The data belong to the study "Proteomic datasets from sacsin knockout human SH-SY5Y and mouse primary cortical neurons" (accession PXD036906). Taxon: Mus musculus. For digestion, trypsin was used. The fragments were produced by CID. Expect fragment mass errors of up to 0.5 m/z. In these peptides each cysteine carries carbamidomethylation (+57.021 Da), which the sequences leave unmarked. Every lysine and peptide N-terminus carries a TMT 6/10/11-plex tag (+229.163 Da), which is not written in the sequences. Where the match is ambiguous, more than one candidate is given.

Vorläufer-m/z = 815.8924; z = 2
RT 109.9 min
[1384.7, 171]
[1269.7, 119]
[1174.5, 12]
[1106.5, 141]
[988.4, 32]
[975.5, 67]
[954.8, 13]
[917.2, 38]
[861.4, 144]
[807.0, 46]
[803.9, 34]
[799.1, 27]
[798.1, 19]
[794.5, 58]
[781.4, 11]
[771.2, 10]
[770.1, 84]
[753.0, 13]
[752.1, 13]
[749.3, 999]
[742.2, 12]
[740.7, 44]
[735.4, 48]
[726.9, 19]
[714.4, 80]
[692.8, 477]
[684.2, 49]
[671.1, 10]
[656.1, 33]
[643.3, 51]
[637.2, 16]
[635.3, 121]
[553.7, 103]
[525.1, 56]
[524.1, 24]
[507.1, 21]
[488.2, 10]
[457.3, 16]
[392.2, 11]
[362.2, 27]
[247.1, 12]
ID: LNWAFNMYDLD
ID confidence: near certain
Modified residues: only the fixed ones; Molecular formula: C73[13C]4H108N15[15N]O21S; Protein match: Visinin-like protein 1 (Vsnl1, P62761); Protein positions: 101-111; Neutral mass: 1629.770 Da; Peptide ends: one end was not made by the enzyme; Residues whose order the peaks leave open: L1-N2, L10-D11
Interpreted peaks:
[1384.7, 171] = b9
[1269.7, 119] = b8
[1174.5, 12] = ?
[1106.5, 141] = b7
[988.4, 32] = y8
[975.5, 67] = b6
[954.8, 13] = ?
[917.2, 38] = y7
[861.4, 144] = b5
[807.0, 46] = p-H2O++
[803.9, 34] = ?
[799.1, 27] = ?
[798.1, 19] = ?
[794.5, 58] = ?
[781.4, 11] = ?
[771.2, 10] = y6 13C
[770.1, 84] = y6
[753.0, 13] = ?
[752.1, 13] = ?
[749.3, 999] = ?
[742.2, 12] = ?
[740.7, 44] = ?
[735.4, 48] = ?
[726.9, 19] = ?
[714.4, 80] = b4
[692.8, 477] = ?
[684.2, 49] = ?
[671.1, 10] = ?
[656.1, 33] = y5
[643.3, 51] = b3
[637.2, 16] = ?
[635.3, 121] = ?
[553.7, 103] = ?
[525.1, 56] = y4
[524.1, 24] = ?
[507.1, 21] = y4-H2O
[488.2, 10] = ?
[457.3, 16] = b2
[392.2, 11] = ?
[362.2, 27] = y3
[247.1, 12] = y2